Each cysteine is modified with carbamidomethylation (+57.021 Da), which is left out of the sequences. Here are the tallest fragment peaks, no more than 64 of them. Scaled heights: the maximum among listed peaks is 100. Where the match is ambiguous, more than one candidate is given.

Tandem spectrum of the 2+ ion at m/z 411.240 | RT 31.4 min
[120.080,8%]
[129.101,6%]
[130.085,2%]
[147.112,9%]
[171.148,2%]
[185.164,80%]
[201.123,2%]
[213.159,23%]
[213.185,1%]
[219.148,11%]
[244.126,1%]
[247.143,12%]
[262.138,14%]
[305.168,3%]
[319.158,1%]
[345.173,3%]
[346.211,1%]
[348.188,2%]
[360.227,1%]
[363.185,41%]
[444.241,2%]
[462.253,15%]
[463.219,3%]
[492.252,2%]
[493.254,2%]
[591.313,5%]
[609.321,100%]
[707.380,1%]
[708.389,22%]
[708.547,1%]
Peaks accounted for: {"147.112": "y1 +K", "262.138": "y2 +D", "363.185": "y3 +T", "462.253": "y4 +V", "609.321": "y5 +F", "305.168": "y5++", "708.389": "y6 +V", "213.159": "b2 +LV", "360.227": "b3 +F", "129.101": "y1-H2O", "130.085": "y1-NH3", "244.126": "y2-H2O", "345.173": "y3-H2O", "444.241": "y4-H2O", "591.313": "y5-H2O", "185.164": "a2", "201.123": "internal VT", "219.148": "internal VF-CO", "247.143": "internal VF", "346.211": "internal VFV", "348.188": "internal FVT", "463.219": "internal FVTD", "120.080": "immonium F"}
Call: LVFVTDK
Est. probability: 99%
Runners-up: n/a
Molecular formula: C39H64N8O11 | Calculated monoisotopic mass: 820.4695 Da | Source protein: Zymogen granule membrane protein 16 (ZG16, O60844) | Protein positions: 108-114 | Taxon: Homo sapiens | Neutral mass: 820.465 Da

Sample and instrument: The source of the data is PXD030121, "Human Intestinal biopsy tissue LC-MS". Origin (species): Homo sapiens. Experimental condition: material: colon biopsy tissue; clinical group: severe ulcerative colitis; treatment: none (no infliximab history). Cleavage enzyme: trypsin. Recorded with HCD fragmentation (instrument: Orbitrap Exploris 480).